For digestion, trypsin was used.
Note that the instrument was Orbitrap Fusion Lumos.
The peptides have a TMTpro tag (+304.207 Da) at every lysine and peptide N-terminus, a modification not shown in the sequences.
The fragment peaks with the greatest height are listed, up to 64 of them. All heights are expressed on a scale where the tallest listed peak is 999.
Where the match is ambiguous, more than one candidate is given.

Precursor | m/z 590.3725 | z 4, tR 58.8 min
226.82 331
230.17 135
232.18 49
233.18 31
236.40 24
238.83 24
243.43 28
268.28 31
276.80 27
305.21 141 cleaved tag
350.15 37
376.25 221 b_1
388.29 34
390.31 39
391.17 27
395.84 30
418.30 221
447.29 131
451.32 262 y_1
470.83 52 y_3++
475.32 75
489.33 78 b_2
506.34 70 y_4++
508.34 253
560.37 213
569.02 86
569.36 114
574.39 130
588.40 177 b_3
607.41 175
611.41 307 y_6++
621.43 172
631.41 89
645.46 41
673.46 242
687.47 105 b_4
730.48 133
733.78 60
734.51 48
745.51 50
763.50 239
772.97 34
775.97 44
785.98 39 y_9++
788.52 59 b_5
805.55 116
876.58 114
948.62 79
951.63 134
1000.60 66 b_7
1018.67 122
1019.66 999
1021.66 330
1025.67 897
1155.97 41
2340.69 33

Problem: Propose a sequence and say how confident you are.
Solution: AIVVTPDHPLAGKK (98%)

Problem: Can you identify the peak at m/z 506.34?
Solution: m/z 506.34 is y_4++: the last 4 residues (AGKK), charge 2+.

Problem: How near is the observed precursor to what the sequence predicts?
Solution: The deviation from the calculated m/z of 590.3727 is -0.3 ppm.